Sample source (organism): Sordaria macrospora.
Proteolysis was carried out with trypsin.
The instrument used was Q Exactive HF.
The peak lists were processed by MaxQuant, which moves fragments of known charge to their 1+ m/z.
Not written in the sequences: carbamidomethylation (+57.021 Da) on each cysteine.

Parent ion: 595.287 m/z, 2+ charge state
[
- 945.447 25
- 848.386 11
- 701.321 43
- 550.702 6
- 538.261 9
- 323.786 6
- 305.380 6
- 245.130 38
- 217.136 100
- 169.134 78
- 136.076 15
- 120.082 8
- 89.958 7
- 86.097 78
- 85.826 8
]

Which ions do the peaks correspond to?
538.26 is y4; 701.32 is y5; 848.39 is y6; 945.45 is y7; 245.13 is b2; 217.14 is a2; 86.10 is Imm-L/I; 120.08 is Imm-F; 136.08 is Imm-Y

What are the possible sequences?
LMPFYESFR
Assignment confidence: 99%

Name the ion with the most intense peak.
That peak, m/z 217.136, is a2: the first 2 residues (LM), charge 1+, minus CO.

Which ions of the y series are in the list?
y4, y5, y6 and y7.

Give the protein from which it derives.
Eukaryotic translation initiation factor 3 subunit A (TIF32, A0A8S8ZVP5), residues 773 to 781.

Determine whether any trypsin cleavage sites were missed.
None were missed.